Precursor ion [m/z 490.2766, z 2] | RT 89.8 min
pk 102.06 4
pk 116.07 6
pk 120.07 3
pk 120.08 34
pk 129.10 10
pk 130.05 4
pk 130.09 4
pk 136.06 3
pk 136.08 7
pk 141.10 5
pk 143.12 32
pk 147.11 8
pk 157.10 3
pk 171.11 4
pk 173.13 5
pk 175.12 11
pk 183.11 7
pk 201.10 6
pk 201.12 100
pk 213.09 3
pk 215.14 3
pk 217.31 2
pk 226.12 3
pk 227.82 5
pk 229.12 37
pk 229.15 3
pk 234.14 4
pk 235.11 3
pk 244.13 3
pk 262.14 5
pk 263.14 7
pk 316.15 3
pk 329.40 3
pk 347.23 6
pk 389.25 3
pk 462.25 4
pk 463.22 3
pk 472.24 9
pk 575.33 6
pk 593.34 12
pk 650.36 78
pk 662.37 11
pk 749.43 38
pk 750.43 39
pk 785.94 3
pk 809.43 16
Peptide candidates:
1. GIFSLDLSK | 98%
Theoretical neutral mass: 978.5386 Da | Precursor mass error: +0.1 ppm | Matched intensity: 25% | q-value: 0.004 | From protein: HPr family phosphocarrier protein (GXM18_20570, A0ABX6JC16) | Measured neutral mass: 978.539 Da | Stretches of unproven order: G1-I2
Peak assignments:
pk 102.06 4 [unknown]
pk 116.07 6 [unknown]
pk 120.07 3 [unknown]
pk 120.08 34 [imm. F]
pk 129.10 10 [y1-H2O]
pk 130.05 4 [unknown]
pk 130.09 4 [y1-NH3]
pk 136.06 3 [unknown]
pk 136.08 7 [unknown]
pk 141.10 5 [unknown]
pk 143.12 32 [a2]
pk 147.11 8 [y1]
pk 157.10 3 [unknown]
pk 171.11 4 [b2]
pk 173.13 5 [unknown]
pk 175.12 11 [unknown]
pk 183.11 7 [unknown]
pk 201.10 6 [unknown]
pk 201.12 100 [unknown]
pk 213.09 3 [unknown]
pk 215.14 3 [unknown]
pk 217.31 2 [unknown]
pk 226.12 3 [unknown]
pk 227.82 5 [unknown]
pk 229.12 37 [unknown]
pk 229.15 3 [unknown]
pk 234.14 4 [y2]
pk 235.11 3 [unknown]
pk 244.13 3 [unknown]
pk 262.14 5 [unknown]
pk 263.14 7 [unknown]
pk 316.15 3 [SLD internal]
pk 329.40 3 [unknown]
pk 347.23 6 [y3]
pk 389.25 3 [unknown]
pk 462.25 4 [y4]
pk 463.22 3 [FSLD internal]
pk 472.24 9 [unknown]
pk 575.33 6 [y5]
pk 593.34 12 [unknown]
pk 650.36 78 [unknown]
pk 662.37 11 [y6]
pk 749.43 38 [unknown]
pk 750.43 39 [unknown]
pk 785.94 3 [unknown]
pk 809.43 16 [y7]

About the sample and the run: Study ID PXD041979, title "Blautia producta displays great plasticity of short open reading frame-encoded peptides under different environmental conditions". In terms of species, the sample is from Blautia producta ATCC 27340 = DSM 2950. Cells were lysed by freeze-thaw in guanidine buffer. Large proteins were depleted by ACN precipitation with NaCl/TFA (acidic) or TEAB (basic). Samples were trypsin-digested for bottom-up C18 nanoLC-MS/MS (Q Exactive Plus, DDA HCD) or run intact by top-down C4 LC-FAIMS-MS/MS (Orbitrap Fusion Lumos). Conditions of this sample: strain: DSM 2950; genome: CP039126; material: cells; time: exponential phase; medium: YCFA; extract: low-molecular-weight fraction, basic depletion (ACN/TEAB). Digestion was done with trypsin. Fragment ions were generated by HCD.